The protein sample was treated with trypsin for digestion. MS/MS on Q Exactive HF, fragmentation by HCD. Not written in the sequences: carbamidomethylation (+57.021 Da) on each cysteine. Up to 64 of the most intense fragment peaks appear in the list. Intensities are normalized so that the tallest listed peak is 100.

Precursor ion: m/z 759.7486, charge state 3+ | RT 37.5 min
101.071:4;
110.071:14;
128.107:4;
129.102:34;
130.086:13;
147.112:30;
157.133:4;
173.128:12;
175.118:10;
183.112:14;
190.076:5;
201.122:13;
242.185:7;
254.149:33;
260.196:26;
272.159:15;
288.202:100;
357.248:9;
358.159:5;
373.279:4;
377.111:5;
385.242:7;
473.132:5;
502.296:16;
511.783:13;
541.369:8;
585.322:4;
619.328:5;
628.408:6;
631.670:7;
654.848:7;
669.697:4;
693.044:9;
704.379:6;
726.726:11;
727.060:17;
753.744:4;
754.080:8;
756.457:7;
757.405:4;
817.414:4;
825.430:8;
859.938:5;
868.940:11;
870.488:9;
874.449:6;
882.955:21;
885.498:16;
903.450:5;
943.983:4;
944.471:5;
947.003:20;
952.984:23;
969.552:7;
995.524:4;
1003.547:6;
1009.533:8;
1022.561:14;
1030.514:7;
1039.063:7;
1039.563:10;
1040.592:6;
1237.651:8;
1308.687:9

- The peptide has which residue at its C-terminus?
  K, that is, lysine.

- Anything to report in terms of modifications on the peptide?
  None to report.

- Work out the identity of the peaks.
  147.112 = y1; 260.196 = y2; 373.279 = y3; 541.369 = y5; 756.457 = y7; 885.498 = y8; 1022.561 = y9; 511.783 = y9(2+); 1237.651 = y11; 619.328 = y11(2+); 1308.687 = y12; 654.848 = y12(2+); 704.379 = y13(2+); 882.955 = y16(2+); 947.003 = y17(2+); 1003.547 = y18(2+); 1039.063 = y19(2+); 693.044 = y19(3+); 726.726 = y20(3+); 201.122 = b2; 272.159 = b3; 385.242 = b4; 757.405 = b7; 870.488 = b8; 969.552 = b9; 1040.592 = b10; 825.430 = b15(2+); 868.940 = b16(2+); 952.984 = b18(2+); 1009.533 = b19(2+); 129.102 = y1-H2O; 130.086 = y1-NH3; 242.185 = y2-H2O; 874.449 = y16-NH3(2+); 183.112 = b2-H2O; 254.149 = b3-H2O; 859.938 = b16-H2O(2+); 943.983 = b18-H2O(2+); 944.471 = b18-NH3(2+); 173.128 = a2; 357.248 = a4; 753.744 = precursor-H2O(3+); 754.080 = precursor-NH3(3+); 358.159 = internal DEL; 101.071 = imm. Q; 110.071 = imm. H; 727.060 = y20(3+) isotope; 1039.563 = y19(2+) isotope

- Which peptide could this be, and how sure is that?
  VTALKDELVASQHEQSPAIIK
Estimated probability: 99%